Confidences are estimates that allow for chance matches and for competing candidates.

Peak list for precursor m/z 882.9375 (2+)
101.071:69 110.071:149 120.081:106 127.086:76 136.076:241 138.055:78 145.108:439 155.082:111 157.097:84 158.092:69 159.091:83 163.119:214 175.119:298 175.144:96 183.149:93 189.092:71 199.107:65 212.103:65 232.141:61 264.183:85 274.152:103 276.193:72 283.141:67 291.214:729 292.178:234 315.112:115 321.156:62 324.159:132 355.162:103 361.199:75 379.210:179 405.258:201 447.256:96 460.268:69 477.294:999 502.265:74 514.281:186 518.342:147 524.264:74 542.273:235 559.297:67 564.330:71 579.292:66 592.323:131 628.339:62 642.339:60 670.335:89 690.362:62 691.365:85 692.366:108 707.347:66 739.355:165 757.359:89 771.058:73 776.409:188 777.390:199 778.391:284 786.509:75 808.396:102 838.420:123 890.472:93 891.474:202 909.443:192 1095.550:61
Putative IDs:
1. [+144.1021]-FSYQSVTTDDWK[+144.1021] [confident, 99%]
Molecular formula: C75[13C]6H117N17[15N]2O25 | Monoisotopic mass: 1763.8610 Da | Bonds covered: 11 of 11 | Observed mass: 1763.860 Da
Identified fragments: 101.071: imm. Q, 120.081: imm. F, 136.076: imm. Y, 145.108: tag ion, 159.091: imm. W, 264.183: a1, 291.214: y1, 292.178: b1, 361.199: b2-H2O, 379.210: b2, 460.268: y2-NH3, 477.294: y2, 514.281: a3, 524.264: b3-H2O, 542.273: b3, 592.323: y3, 642.339: a4, 670.335: b4, 707.347: y4, 739.355: b5-H2O, 757.359: b5, 808.396: y5, 838.420: b6-H2O, 909.443: y6, 1095.550: y8

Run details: The origin of the sample is Mus musculus. Pooled sperm proteins reduced with DTT, alkylated with iodoacetamide, trypsin digested overnight, iTRAQ labelled; analysed on a Q Exactive. Experimental condition: material: sperm; itraq mix: Cmtm4 knockout and wild type. The digesting enzyme was trypsin. The instrument was Q Exactive.